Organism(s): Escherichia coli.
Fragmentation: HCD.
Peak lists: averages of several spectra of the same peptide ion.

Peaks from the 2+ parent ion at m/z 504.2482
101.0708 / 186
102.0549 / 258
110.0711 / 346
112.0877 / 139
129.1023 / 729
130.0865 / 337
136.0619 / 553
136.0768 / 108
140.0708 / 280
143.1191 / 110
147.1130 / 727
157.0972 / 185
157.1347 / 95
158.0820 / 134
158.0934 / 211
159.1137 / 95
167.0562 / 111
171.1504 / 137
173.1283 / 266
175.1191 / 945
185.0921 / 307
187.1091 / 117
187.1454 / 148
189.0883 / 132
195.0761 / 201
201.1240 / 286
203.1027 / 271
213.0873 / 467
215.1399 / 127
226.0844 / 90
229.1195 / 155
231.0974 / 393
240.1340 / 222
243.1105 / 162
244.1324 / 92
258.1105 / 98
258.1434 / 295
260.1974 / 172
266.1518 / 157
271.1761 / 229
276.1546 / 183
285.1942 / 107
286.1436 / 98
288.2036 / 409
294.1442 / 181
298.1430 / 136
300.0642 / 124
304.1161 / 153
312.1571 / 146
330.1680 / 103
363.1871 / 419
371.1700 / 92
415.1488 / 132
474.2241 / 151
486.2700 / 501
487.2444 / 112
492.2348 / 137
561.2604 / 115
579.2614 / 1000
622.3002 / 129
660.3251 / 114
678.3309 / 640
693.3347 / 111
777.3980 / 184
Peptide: ETVVSESEK
Confidence: 99%
Modified residues: none
Calculated mass: 1006.4819 Da
Intensity explained: 43%
Organism: Escherichia coli
Explained peaks:
* 579.2614 = y_5
* 129.1023 = y_1-H2O
* 147.1130 = y_1
* 678.3309 = y_6
* 213.0873 = b_2-H2O
* 363.1871 = y_3
* 231.0974 = b_2
* 130.0865 = y_1-NH3
* 258.1434 = y_2-H2O
* 203.1027 = a_2
* 102.0549 = a_1
* 777.3980 = y_7
* 276.1546 = y_2
* 304.1161 = SES internal
* 474.2241 = y_4-H2O
* 312.1571 = b_3-H2O
* 492.2348 = y_4
* 660.3251 = y_6-H2O
* 330.1680 = b_3